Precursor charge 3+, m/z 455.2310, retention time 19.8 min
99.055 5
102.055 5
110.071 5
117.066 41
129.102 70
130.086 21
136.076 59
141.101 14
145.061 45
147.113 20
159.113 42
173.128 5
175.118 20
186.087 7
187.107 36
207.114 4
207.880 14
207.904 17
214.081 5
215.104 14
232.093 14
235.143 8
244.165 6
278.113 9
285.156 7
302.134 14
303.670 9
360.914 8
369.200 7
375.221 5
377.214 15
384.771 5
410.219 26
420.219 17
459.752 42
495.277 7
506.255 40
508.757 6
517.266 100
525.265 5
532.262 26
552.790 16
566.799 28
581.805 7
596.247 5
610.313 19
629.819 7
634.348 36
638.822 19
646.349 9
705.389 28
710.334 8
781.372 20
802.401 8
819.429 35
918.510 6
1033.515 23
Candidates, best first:
1. SGSVDVNAKETTR [confident, 99%]
Mass error: -2.0 ppm; Intensity explained: 63%; Precursor neutral mass: 1362.671 Da; Order not fixed by the main ion series: none
Matched peaks:
99.055 5 ?
102.055 5 immonium E
110.071 5 ?
117.066 41 a2
129.102 70 ?
130.086 21 ?
136.076 59 ?
141.101 14 ?
145.061 45 b2
147.113 20 ?
159.113 42 int SV-CO
173.128 5 ?
175.118 20 y1
186.087 7 int NA
187.107 36 int SV
207.114 4 ?
207.880 14 ?
207.904 17 ?
214.081 5 b3-H2O
215.104 14 int VD
232.093 14 b3
235.143 8 ?
244.165 6 ?
278.113 9 ?
285.156 7 int VNA
302.134 14 int SVD
303.670 9 ?
360.914 8 ?
369.200 7 ?
375.221 5 ?
377.214 15 y3
384.771 5 ?
410.219 26 y7^2
420.219 17 ?
459.752 42 y8^2
495.277 7 ?
506.255 40 y4
508.757 6 y9-NH3^2
517.266 100 y9^2
525.265 5 ?
532.262 26 ?
552.790 16 ?
566.799 28 y10^2
581.805 7 ?
596.247 5 ?
610.313 19 y11^2
629.819 7 y12-H2O^2
634.348 36 y5
638.822 19 y12^2
646.349 9 ?
705.389 28 y6
710.334 8 ?
781.372 20 ?
802.401 8 y7-NH3
819.429 35 y7
918.510 6 y8
1033.515 23 y9

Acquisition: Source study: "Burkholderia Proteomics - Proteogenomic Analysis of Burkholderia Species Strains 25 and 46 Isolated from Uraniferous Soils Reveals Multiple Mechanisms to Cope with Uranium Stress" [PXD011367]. This sample is of Burkholderia sp. H5.7(2011) origin. Conditions of this sample: strain: SRS-46; genome: SAMN08567954; material: cells; treatment: uranyl nitrate; dose: 1000 µM uranium; time: 1 day; medium: 4 M medium with 0.04% yeast extract. Cleaved with trypsin. Instrument used: Q Exactive.